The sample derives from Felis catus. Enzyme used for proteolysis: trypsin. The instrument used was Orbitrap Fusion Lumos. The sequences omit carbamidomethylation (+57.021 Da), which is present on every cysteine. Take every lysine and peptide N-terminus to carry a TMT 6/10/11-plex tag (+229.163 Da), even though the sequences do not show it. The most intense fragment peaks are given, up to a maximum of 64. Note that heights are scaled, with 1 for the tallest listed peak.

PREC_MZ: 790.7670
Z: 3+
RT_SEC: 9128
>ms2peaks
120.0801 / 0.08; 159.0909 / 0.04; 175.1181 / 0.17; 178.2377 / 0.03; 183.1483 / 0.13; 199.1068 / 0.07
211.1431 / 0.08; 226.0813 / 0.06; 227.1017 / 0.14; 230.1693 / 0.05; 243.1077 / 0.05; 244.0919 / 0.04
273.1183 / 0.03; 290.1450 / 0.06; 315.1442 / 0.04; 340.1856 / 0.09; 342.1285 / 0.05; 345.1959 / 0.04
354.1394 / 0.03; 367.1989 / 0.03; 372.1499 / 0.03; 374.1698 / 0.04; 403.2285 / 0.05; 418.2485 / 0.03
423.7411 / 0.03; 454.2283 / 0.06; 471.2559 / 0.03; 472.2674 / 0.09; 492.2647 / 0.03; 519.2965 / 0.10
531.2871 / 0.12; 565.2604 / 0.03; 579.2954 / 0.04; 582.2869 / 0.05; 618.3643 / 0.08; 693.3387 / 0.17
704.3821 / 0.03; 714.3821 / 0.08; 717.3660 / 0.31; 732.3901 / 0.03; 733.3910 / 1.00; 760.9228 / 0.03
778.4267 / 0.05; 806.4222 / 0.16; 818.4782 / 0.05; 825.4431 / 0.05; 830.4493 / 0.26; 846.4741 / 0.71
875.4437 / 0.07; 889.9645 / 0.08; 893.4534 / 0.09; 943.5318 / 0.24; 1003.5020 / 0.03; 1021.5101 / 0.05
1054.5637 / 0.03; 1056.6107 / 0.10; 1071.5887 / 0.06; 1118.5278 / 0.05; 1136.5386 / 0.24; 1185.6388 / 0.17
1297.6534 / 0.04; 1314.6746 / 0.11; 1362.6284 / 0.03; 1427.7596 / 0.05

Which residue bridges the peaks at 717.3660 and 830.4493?
They sit 113.0833 apart, and that matches leucine or isoleucine (L/I) (residue mass 113.0841).

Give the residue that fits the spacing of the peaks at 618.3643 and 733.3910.
Measured gap 115.0267 versus residue mass 115.0269: a match to aspartate (D).

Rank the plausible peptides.
TSTVDLPIENQLLWQIDR (0.99)

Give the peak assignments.
W immonium	159.0909
y1	175.1181
int(LP-CO)	183.1483
int(LP)	211.1431
int(EN-H2O)	226.0813
tag ion	230.1693
int(NQ)	243.1077
int(EN)	244.0919
y2-NH3	273.1183
y2	290.1450
int(WQ)	315.1442
int(PIE)	340.1856
int(ENQ-H2O)	354.1394
int(ENQ)	372.1499
y3	403.2285
b2	418.2485
int(PIEN)	454.2283
y7++	472.2674
b3	519.2965
y4	531.2871
int(PIENQ)	582.2869
b4	618.3643
y11++	714.3821
y5	717.3660
b5	733.3910
a6	818.4782
y6	830.4493
b6	846.4741
b7	943.5318
y8-NH3	1054.5637
b8	1056.6107
y8	1071.5887
parent++	1185.6388
y10-NH3	1297.6534
y10	1314.6746
b11	1427.7596

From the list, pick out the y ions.
y1, y2, y3, y4, y5, y6, y7, y8, y10 and y11.

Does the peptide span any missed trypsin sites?
Missed sites: 0.

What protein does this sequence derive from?
Heat shock 70 kDa protein 4 (HSPA4, A0ABI7ZTF3), residues 592 to 609.